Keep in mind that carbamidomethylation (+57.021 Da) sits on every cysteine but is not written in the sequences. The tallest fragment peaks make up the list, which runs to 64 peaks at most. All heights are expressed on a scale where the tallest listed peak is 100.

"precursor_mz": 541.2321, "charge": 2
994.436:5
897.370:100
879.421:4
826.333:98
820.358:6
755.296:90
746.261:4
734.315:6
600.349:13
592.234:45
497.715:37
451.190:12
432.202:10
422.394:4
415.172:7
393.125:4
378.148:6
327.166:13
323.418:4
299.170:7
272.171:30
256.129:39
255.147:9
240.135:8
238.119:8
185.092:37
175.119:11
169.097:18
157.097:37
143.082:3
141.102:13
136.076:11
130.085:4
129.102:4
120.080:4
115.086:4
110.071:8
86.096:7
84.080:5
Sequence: SPAAYCCPR
Reliability: 99%
Modified residues: only the fixed ones | Precursor error: +1.4 ppm | Bond coverage: 8 of 8 | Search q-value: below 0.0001 | Protein: non-specific serine/threonine protein kinase (TGME49_253440, S8FAN7) | Location: 673-681 | Protein's organism: Toxoplasma gondii | Order taken from the database: none
Annotation: 897.370 y7, 826.333 y6, 755.296 y5, 592.234 y4, 256.129 b3, 185.092 b2, 157.097 a2, 497.715 y8++, 272.171 y2, 169.097 int. PA, 141.102 int. PA-CO, 327.166 b4, 175.119 y1, 136.076 Y immonium, 432.202 y3, 255.147 y2-NH3, 238.119 b3-H2O, 240.135 int. PAA, 299.170 a4, 415.172 y3-NH3, 378.148 y5++, 115.086 int. AA-CO, 143.082 int. AA

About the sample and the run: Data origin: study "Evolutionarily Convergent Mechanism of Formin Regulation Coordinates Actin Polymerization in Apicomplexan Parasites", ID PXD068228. Derived from Toxoplasma gondii ME49. The digesting enzyme was trypsin. Analysis was carried out on Orbitrap Eclipse.